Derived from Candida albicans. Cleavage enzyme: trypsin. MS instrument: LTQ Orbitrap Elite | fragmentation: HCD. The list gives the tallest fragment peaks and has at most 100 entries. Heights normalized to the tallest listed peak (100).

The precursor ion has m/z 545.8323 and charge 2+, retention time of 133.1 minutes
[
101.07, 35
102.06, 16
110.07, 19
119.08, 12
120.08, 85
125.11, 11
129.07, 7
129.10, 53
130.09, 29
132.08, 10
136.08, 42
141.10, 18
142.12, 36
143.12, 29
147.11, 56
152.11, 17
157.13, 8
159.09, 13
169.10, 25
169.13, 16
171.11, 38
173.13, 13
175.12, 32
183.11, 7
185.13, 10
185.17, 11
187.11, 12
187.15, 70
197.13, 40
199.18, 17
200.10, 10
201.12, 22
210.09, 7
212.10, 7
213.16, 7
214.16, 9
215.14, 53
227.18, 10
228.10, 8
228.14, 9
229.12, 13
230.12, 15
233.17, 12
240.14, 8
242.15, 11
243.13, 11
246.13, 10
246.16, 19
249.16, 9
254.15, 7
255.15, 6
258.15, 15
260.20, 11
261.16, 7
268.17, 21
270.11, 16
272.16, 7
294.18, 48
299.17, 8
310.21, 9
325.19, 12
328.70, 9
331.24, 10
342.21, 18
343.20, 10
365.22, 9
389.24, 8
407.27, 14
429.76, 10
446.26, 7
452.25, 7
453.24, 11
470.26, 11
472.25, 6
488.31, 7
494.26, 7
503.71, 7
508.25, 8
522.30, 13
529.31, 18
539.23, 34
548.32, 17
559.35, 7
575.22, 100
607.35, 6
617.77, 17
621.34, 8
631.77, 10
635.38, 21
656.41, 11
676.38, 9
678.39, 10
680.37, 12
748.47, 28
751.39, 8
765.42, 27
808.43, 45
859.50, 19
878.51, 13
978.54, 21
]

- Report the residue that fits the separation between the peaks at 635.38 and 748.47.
  The gap equals 113.09 and corresponds to leucine or isoleucine (L/I), which has a residue mass of 113.08.

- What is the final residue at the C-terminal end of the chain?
  That is lysine (K).

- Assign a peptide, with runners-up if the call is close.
  LTQLLDIFK (confidence 99%)

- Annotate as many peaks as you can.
  imm(Q): 101.07
imm(F): 120.08
y_1-H2O: 129.10
y_1-NH3: 130.09
y_1: 147.11
a_2: 187.15
b_2-H2O: 197.13
b_2: 215.14
y_2: 294.18
b_3-H2O: 325.19
internal LLD: 342.21
b_3: 343.20
y_3: 407.27
y_7-H2O(2+): 429.76
internal QLLD: 470.26
y_4: 522.30
y_5: 635.38
y_6: 748.47
y_7-NH3: 859.50
Likely also present: LGLGASFDALK, 2+, precursor 546.31. Ions: b_2 171.11, y_2 260.20, y_3 331.24, y_4 446.26, y_6 680.37, y_8 808.43